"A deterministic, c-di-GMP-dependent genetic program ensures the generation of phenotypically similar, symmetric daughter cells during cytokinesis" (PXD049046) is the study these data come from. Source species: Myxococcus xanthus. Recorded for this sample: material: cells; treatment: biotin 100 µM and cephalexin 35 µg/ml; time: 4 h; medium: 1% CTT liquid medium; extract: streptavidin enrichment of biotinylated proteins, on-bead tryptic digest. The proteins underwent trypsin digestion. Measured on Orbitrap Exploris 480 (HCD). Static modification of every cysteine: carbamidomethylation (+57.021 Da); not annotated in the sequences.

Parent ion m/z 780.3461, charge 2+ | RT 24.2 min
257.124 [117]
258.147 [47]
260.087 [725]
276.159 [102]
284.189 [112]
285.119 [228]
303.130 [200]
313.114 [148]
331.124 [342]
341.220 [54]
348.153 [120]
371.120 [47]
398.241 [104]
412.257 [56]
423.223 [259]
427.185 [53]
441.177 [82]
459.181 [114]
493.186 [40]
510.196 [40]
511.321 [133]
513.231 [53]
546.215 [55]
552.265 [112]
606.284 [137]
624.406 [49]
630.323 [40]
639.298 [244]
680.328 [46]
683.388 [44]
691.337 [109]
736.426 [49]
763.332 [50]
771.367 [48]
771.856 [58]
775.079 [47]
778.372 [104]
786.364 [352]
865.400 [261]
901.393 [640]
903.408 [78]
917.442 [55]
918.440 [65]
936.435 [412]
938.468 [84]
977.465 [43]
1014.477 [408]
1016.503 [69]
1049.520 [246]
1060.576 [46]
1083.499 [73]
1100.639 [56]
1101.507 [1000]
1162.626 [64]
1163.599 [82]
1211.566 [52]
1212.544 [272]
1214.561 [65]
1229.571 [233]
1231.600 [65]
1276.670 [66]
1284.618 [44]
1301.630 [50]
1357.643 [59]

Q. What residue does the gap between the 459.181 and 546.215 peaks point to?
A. The difference is 87.034, which corresponds to serine (S), residue mass 87.032.

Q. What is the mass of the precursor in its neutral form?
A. With 1.00728 as the proton mass, (m/z − 1.00728) × 2 = 1558.678 Da.

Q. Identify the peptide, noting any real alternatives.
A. {"SDGAQSLDFSEFEK": "99%"}

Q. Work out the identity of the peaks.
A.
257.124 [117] int(GAQ)
258.147 [47] y2-H2O
260.087 [725] b3
276.159 [102] ?
284.189 [112] ?
285.119 [228] ?
303.130 [200] a4
313.114 [148] b4-H2O
331.124 [342] b4
341.220 [54] ?
348.153 [120] ?
371.120 [47] ?
398.241 [104] ?
412.257 [56] ?
423.223 [259] y3
427.185 [53] ?
441.177 [82] b5-H2O
459.181 [114] b5
493.186 [40] ?
510.196 [40] ?
511.321 [133] ?
513.231 [53] ?
546.215 [55] b6
552.265 [112] y4
606.284 [137] y10-H2O 2+
624.406 [49] ?
630.323 [40] ?
639.298 [244] y5
680.328 [46] ?
683.388 [44] ?
691.337 [109] ?
736.426 [49] ?
763.332 [50] ?
771.367 [48] ?
771.856 [58] ?
775.079 [47] ?
778.372 [104] ?
786.364 [352] y6
865.400 [261] ?
901.393 [640] y7
903.408 [78] ?
917.442 [55] ?
918.440 [65] ?
936.435 [412] ?
938.468 [84] ?
977.465 [43] ?
1014.477 [408] y8
1016.503 [69] ?
1049.520 [246] ?
1060.576 [46] ?
1083.499 [73] y9-H2O
1100.639 [56] ?
1101.507 [1000] y9
1162.626 [64] ?
1163.599 [82] ?
1211.566 [52] y10-H2O
1212.544 [272] y10-NH3
1214.561 [65] ?
1229.571 [233] y10
1231.600 [65] ?
1276.670 [66] ?
1284.618 [44] ?
1301.630 [50] ?
1357.643 [59] ?

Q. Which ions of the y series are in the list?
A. y3, y4, y5, y6, y7, y8, y9 and y10.

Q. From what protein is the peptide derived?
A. 3-deoxy-7-phosphoheptulonate synthase (BHS09_30325, A0AAE6KV86), residues 308 to 321; it is shared, with other genes numbering 1.

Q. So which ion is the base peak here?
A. m/z 1101.507 is labelled y9, which refers to the last 9 residues (SLDFSEFEK), charge 1+.

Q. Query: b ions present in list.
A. b3, b4, b5 and b6.